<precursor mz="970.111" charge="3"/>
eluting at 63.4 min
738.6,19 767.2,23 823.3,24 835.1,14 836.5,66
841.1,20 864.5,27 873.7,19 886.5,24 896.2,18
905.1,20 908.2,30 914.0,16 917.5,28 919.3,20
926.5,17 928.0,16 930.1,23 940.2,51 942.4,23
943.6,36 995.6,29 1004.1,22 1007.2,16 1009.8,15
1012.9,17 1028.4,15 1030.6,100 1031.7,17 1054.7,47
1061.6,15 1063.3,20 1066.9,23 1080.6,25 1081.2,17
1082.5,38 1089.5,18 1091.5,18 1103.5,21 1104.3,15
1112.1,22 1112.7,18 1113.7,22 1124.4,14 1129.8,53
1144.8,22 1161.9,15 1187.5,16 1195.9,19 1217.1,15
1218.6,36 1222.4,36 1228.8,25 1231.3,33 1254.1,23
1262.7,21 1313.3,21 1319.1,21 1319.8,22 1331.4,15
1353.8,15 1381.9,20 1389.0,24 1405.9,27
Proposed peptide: DGVLDSVTDQDSKDSTYSMS[Formyl]STLSLTK
Assignment confidence: outside chance
Other candidates: DGVLDSVTDQDSKDSTYSMSSTLS[Formyl]LTK (outside chance); DGVLDSVTDQDSKDSTYSMSS[Formyl]TLSLTK (outside chance); DGVLDSVTDQDSKDSTYS[Formyl]MSSTLSLTK (outside chance)
Explained peaks (first sequence):
738.6,19(b14++) 767.2,23(unknown) 823.3,24(unknown) 835.1,14(unknown) 836.5,66(unknown)
841.1,20(unknown) 864.5,27(y8) 873.7,19(unknown) 886.5,24(unknown) 896.2,18(unknown)
905.1,20(unknown) 908.2,30(unknown) 914.0,16(b17++) 917.5,28(unknown) 919.3,20(unknown)
926.5,17(unknown) 928.0,16(unknown) 930.1,23(unknown) 940.2,51(y17++) 942.4,23(unknown)
943.6,36(unknown) 995.6,29(y9) 1004.1,22(y18++) 1007.2,16(unknown) 1009.8,15(unknown)
1012.9,17(unknown) 1028.4,15(unknown) 1030.6,100(b10) 1031.7,17(b10 M+1) 1054.7,47(unknown)
1061.6,15(y19++) 1063.3,20(unknown) 1066.9,23(unknown) 1080.6,25(b20++) 1081.2,17(unknown)
1082.5,38(y10) 1089.5,18(unknown) 1091.5,18(unknown) 1103.5,21(unknown) 1104.3,15(unknown)
1112.1,22(y20++) 1112.7,18(unknown) 1113.7,22(unknown) 1124.4,14(unknown) 1129.8,53(unknown)
1144.8,22(unknown) 1161.9,15(y21++) 1187.5,16(unknown) 1195.9,19(unknown) 1217.1,15(unknown)
1218.6,36(unknown) 1222.4,36(unknown) 1228.8,25(unknown) 1231.3,33(b23++) 1254.1,23(unknown)
1262.7,21(y23++) 1313.3,21(unknown) 1319.1,21(y24++) 1319.8,22(unknown) 1331.4,15(b25++)
1353.8,15(unknown) 1381.9,20(b26++) 1389.0,24(unknown) 1405.9,27(unknown)

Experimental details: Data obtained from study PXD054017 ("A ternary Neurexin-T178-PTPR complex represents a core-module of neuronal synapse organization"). Species listed for the study: Mus musculus and Rattus norvegicus. Sample conditions: material: brain membrane fraction; treatment: affinity purification with anti-GRM4; method: Orbitrap Elite, CID top10. The proteins had been digested by trypsin. Fragmentation type: CID. Low-resolution MS/MS; allow 0.5 m/z on fragment masses.